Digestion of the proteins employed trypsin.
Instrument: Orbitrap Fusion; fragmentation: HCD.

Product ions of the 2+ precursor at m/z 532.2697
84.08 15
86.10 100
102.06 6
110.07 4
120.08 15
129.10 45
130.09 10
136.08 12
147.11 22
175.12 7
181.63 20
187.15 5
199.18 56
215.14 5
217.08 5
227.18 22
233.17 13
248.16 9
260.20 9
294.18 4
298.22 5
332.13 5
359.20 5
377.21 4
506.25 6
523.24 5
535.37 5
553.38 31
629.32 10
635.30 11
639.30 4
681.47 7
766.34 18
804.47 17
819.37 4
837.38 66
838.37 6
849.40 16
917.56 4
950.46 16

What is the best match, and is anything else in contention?
LLAMEEETK 0.99

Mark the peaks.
{"immonium L/I": 86.10, "y7": 837.38, "a2": 199.18, "y1-H2O": 129.10, "b2": 227.18, "y1": 147.11, "y6": 766.34, "y8": 950.46, "immonium K-NH3": 84.08, "y5": 635.30, "y1-NH3": 130.09, "y2": 248.16, "immonium E": 102.06, "y4": 506.25, "b3": 298.22, "internal AME": 332.13, "y3-H2O": 359.20, "y3": 377.21, "y7-H2O": 819.37}